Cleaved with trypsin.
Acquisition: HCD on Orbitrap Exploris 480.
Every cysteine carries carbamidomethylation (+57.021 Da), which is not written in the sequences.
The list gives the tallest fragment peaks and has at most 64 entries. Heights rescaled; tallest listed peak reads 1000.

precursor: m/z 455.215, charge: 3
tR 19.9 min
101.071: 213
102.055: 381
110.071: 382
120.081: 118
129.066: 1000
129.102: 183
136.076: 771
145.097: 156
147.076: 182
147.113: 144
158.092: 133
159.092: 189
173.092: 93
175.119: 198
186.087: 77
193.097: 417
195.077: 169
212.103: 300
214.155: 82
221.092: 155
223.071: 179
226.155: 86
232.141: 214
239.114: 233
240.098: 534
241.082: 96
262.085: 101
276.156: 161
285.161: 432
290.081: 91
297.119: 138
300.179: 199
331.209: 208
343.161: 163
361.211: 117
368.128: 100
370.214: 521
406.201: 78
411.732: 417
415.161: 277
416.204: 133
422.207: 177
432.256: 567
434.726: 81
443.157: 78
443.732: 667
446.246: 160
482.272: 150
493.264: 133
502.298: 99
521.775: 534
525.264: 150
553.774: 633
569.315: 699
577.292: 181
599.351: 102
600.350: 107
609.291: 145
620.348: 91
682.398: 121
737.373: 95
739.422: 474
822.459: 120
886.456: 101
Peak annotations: y1 (175.12), y2 (232.14), y3 (331.21), y4 (432.26), y5 (569.32), y5++ (285.16), y6 (682.40), y7 (739.42), y7++ (370.21), y8 (886.46), y8++ (443.73), y9++ (525.26), y10++ (553.77), y1-NH3 (158.09), y5-H2O++ (276.16), y7-H2O++ (361.21), y8-CH4SO (822.46), y8-CH4SO++ (411.73), y8-H2O++ (434.73), y9-CH4SO++ (493.26), y10-CH4SO++ (521.78), y11-NH3++ (609.29), b2-H2O (240.10), b2-NH3 (241.08), b3-H2O (297.12), a1 (102.06), int(QG) (186.09), int(GY-CO) (193.10), int(GY) (221.09), int(HT) (239.11), int(GYM[Oxidation]) (368.13), imm(Q) (101.07), imm(H) (110.07), imm(Y) (136.08)
Peptide: EQGYM[Oxidation]GLHTVGR
Assignment confidence: 90%
Modifications: oxidation on M5; Formula: C57H90N18O19S; Calculated mass: 1362.6350 Da; Share of listed intensity explained: 67%; Cleavages seen: 10 of 11; Measured neutral mass: 1362.623 Da; Order not fixed by the main ion series: E1-Q2